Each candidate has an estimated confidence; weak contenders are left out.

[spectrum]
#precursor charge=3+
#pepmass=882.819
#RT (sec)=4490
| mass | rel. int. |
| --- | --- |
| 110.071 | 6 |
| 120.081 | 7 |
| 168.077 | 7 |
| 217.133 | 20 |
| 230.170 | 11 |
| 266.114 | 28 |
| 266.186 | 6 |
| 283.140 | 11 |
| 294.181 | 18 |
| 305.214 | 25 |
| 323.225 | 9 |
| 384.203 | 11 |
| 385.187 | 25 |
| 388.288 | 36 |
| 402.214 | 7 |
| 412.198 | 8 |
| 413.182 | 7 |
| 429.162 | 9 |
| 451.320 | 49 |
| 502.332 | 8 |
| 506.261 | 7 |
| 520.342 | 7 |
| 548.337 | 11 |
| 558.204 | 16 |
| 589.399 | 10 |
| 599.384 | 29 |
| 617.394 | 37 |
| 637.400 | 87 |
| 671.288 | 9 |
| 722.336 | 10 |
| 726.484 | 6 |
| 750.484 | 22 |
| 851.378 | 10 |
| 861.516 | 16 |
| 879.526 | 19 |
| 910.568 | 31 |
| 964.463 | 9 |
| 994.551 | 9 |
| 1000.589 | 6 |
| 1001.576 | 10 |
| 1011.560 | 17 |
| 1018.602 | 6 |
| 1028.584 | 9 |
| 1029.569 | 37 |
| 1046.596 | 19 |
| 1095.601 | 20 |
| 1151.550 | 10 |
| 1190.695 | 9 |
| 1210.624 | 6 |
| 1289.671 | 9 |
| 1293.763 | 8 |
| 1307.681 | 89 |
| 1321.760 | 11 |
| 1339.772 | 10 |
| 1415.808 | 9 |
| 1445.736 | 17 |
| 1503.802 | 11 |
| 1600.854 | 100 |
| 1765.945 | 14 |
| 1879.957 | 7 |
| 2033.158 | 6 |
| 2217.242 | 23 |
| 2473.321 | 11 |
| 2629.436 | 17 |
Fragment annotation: y1 +K[+304.2071] 451.320; y2 +W 637.400; y3 +I 750.484; y4 +E 879.526; y5 +D 994.551; y6 +T 1095.601; y7 +D 1210.624; y8 +P 1307.681; y10 +PV 1503.802; y11 +P 1600.854; y12 +K[+304.2071] 2033.158; y14 +PS 2217.242; b3 +QGP 283.140; b7 1046.596; b10 +PPV 1339.772; y4-H2O 861.516; y8-H2O 1289.671; b2-H2O 168.077; b3-NH3 266.114; b4-H2O 412.198; b4-NH3 413.182; b7-H2O 1028.584; b7-NH3 1029.569; b10-H2O 1321.760; b15-NH3 1879.957; a7 1018.602; int PPV 294.181; int PDTD 429.162; int SK[+304.2071]-H2O 502.332; int PPVPD 506.261; int SK[+304.2071] 520.342; int PDTDE 558.204; int PSK[+304.2071]-H2O 599.384; int PSK[+304.2071] 617.394; int PDTDEI 671.288; int K[+304.2071]PPV 726.484; int PSK[+304.2071]PPV 910.568; immonium F 120.081; tag ion 305.214
Interpretation: QGPFPSK[+304.2071]PPVPDTDEIWK[+304.2071] (99%)
Modified residues: a TMTpro tag on K7 and a TMTpro tag on K18 | Formula: C111[13C]14H190N24[15N]4O34 | Backbone bonds with an ion: 13 of 17 | Neutral mass: 2645.435 Da | Order not shown by the fragments: Q1-P3, P5-S6, P9-V10

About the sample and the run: The sample derives from Rattus norvegicus. Conditions of this sample: material: hippocampus; time: young adult (8 weeks old at start); tmt mix: ethanol gavage and water gavage rats; fraction: 24. Digested with trypsin. Acquisition instrument: Q Exactive HF.